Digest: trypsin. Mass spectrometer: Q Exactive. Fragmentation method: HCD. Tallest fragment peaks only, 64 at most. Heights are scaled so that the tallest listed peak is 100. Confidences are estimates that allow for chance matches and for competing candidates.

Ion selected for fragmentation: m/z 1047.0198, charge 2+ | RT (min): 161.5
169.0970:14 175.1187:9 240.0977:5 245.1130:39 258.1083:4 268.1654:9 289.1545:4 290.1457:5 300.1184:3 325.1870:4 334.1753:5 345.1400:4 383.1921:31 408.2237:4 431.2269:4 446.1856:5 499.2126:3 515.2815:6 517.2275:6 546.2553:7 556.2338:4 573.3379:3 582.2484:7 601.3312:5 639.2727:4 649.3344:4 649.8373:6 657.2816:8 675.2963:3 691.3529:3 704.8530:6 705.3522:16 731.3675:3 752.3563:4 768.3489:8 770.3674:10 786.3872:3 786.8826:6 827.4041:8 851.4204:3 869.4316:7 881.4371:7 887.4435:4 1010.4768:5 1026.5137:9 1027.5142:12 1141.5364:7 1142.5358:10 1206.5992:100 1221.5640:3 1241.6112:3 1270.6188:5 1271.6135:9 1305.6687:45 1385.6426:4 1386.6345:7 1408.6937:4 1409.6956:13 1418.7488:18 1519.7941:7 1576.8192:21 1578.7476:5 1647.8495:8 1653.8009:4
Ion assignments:
175.1187  y1
290.1457  y2
582.2484  y4
768.3489  y6
881.4371  y7
1010.4768  y8
1206.5992  y10
1418.7488  y12
Sequences that fit:
1. TADQAGMVIPVEISVYEDR	80%
2. TADQAGMIVPVEISVYEDR	5%